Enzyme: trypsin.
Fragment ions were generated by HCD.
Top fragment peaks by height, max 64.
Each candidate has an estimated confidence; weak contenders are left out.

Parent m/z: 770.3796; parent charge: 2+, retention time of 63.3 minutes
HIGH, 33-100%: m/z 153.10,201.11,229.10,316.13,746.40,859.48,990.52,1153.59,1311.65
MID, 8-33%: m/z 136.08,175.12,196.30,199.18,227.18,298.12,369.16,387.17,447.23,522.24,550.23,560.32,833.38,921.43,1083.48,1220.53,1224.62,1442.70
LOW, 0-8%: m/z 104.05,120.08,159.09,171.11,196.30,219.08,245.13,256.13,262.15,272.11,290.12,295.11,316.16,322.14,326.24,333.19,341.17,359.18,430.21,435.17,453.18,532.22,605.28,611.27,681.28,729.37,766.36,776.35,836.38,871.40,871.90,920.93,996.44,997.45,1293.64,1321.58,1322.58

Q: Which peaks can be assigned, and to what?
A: {"M immonium": 104.05, "Y immonium": 136.08, "W immonium": 159.09, "y1": 175.12, "a2": 201.11, "int(MS)": 219.08, "b2": 229.10, "y2-17": 245.13, "y2": 262.15, "int(MSA-18)": 272.11, "int(MSA)": 290.12, "int(YM)": 295.11, "b3-18": 298.12, "b3": 316.13, "y3-17": 316.16, "int(SAY)": 322.14, "y3": 333.19, "a4": 359.18, "b4-18": 369.16, "b4": 387.17, "y4-17": 430.21, "y4": 447.23, "int(MSAY)": 453.18, "a5": 522.24, "b5-18": 532.22, "b5": 550.23, "y5": 560.32, "b6": 681.28, "y6-17": 729.37, "y6": 746.40, "b7-18": 776.35, "y7": 859.48, "y8": 990.52, "y9": 1153.59, "y10": 1224.62, "y11-18": 1293.64, "y11": 1311.65, "y12": 1442.70}

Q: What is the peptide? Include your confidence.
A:
#1 PMSAYMLWLNASR: very strong

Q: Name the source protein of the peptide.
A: FACT complex subunit SSRP1 (SSRP1, Q08945), residues 550 to 562.

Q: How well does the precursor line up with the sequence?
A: Error in ppm: +4.7 (calculated m/z 770.3760).